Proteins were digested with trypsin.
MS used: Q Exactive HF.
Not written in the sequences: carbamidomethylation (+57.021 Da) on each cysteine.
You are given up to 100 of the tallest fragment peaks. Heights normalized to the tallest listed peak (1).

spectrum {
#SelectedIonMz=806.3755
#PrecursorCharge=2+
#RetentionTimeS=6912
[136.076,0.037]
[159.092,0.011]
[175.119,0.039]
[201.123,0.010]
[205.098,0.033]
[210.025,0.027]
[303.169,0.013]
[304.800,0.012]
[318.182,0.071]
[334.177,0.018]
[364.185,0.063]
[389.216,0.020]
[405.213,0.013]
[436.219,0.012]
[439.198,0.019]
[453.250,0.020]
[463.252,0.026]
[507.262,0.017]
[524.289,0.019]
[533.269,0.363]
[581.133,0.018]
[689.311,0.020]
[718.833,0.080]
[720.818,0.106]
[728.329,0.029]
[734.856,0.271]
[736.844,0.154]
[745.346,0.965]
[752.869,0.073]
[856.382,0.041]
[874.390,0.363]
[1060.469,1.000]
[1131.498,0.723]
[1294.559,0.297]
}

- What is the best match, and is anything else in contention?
  FGLYAWEPDGSVDR, 99%

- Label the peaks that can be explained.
  136.076 (immonium Y), 159.092 (immonium W), 175.119 (y1), 205.098 (b2), 318.182 (b3), 334.177 (int. GLY), 389.216 (y3), 405.213 (int. GLYA), 533.269 (y5), 728.329 (y7-NH3), 745.346 (y7), 856.382 (y8-H2O), 874.390 (y8), 1060.469 (y9), 1131.498 (y10), 1294.559 (y11)

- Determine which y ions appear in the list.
  y1, y3, y5, y7, y8, y9, y10 and y11.